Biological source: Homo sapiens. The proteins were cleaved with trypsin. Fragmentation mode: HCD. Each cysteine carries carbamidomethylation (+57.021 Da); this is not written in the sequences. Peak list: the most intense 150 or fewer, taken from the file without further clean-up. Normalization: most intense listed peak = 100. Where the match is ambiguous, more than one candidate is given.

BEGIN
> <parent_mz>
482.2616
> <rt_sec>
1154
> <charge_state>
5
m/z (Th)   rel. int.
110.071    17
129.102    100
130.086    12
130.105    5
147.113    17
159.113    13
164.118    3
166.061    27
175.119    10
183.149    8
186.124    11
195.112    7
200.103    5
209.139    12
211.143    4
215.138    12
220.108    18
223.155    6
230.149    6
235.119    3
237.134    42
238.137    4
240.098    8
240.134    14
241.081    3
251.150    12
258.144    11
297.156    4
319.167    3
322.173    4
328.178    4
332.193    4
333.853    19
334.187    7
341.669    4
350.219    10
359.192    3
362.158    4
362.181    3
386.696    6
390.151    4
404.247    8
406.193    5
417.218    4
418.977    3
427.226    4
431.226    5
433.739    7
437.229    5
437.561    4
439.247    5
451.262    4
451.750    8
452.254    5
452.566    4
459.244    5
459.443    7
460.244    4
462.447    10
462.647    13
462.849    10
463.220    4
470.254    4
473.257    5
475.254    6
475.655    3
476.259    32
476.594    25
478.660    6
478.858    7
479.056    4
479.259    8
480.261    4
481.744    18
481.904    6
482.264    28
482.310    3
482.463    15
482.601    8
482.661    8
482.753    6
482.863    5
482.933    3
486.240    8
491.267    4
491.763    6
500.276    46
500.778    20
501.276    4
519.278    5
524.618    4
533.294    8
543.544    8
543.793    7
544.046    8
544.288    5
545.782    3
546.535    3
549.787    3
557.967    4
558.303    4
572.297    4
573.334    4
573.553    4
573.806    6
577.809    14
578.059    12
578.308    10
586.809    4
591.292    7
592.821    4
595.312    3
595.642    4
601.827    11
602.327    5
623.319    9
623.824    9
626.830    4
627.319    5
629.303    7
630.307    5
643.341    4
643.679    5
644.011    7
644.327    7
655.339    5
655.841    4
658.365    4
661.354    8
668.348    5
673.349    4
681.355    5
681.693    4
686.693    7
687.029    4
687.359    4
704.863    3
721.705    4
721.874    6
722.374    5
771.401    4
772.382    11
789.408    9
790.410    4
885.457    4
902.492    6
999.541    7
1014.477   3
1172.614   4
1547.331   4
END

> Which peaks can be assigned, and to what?
129.102 y1-H2O+, 500.276 y8++, 237.134 b2+, 482.264 precursor^5, 500.778 y8++ M+1, 333.853 y8+++, 110.071 immonium H, 147.113 y1+, 482.463 precursor^5 M+1, 240.134 b4++, 462.647 y19^5 M+1, 130.086 y1-NH3+, 209.139 a2+, 258.144 y2-H2O+, 772.382 y6-NH3+, 462.849 y19^5 M+2, 462.447 y19^5, 350.219 b3+, 789.408 y6+, 533.294 y4+, 404.247 y3+, 451.750 y7++, 482.661 precursor^5 M+2, 479.259 b4+, 661.354 y5+, 999.541 y8+, 686.693 y17+++, 478.858 precursor-NH3^5, 644.327 y5-NH3+, 334.187 y8+++ M+1, 491.763 y8-NH3++, 386.696 y6-NH3++, 721.874 y12++, 902.492 y7+, 478.660 precursor-H2O^5, 130.105 y1-H2O+ M+1, 452.254 y7++ M+1, 482.863 precursor^5 M+3, 722.374 y12++ M+1, 470.254 b12+++, 558.303 y14+++ M+1, 322.173 y5-H2O++, 479.056 precursor-NH3^5 M+1, 501.276 y8++ M+2, 687.029 y17+++ M+1, 771.401 y6-H2O+, 643.341 y5-H2O+, 557.967 y14+++, 687.359 y17+++ M+2, 491.267 y8-H2O++, 480.261 b4+ M+1, 451.262 a4+, 790.410 y6+ M+1, 238.137 b2+ M+1, 359.192 int. KET

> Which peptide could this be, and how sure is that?
* VHLEKETKEEGKPLQQEKEK - very strong, 99%